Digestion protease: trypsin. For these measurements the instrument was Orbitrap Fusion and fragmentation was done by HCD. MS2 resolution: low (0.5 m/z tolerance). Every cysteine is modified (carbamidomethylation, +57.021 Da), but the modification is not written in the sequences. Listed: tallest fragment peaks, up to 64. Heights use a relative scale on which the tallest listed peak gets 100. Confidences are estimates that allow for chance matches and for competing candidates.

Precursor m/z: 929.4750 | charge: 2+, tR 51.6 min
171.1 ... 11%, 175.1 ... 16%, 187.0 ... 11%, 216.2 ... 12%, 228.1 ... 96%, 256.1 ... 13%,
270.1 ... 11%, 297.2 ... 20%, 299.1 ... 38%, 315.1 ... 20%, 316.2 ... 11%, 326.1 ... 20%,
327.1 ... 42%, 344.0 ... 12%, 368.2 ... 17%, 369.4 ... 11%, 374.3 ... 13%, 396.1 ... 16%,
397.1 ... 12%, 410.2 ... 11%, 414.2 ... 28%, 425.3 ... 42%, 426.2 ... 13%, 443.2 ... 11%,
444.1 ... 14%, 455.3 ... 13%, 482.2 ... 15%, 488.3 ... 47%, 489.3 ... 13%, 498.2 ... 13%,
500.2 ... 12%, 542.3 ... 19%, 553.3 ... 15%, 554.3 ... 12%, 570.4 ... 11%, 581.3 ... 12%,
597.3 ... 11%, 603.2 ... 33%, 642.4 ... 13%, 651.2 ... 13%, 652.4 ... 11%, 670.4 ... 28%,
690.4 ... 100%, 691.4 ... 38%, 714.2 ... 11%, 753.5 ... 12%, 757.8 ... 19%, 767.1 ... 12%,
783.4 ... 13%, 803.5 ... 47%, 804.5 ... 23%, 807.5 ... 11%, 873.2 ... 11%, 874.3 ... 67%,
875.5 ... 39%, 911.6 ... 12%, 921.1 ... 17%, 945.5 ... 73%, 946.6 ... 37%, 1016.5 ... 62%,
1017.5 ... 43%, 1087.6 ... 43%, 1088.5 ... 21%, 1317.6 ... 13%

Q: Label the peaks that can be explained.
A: 175.1 is y1 +R; 374.3 is y3 +AQ; 488.3 is y4 +N; 603.2 is y5 +D; 690.4 is y6 +S; 803.5 is y7 +L; 874.3 is y8 +A; 945.5 is y9 +A; 1016.5 is y10 +A; 1087.6 is y11 +A; 228.1 is b3 +AGV; 327.1 is b4 +V; 414.2 is b5 +S; 542.3 is b6 +Q; 670.4 is b8 +GA; 396.1 is b5-H2O; 581.3 is b7-H2O; 753.5 is b9-H2O; 299.1 is a4; 642.4 is a8; 489.3 is y4 iso1; 691.4 is y6 iso1; 804.5 is y7 iso1; 946.6 is y9 iso1; 1017.5 is y10 iso1; 1088.5 is y11 iso1

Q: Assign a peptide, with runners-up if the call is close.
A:
#1 AGVVSQGATAAAALSDNAQR | secure, 99%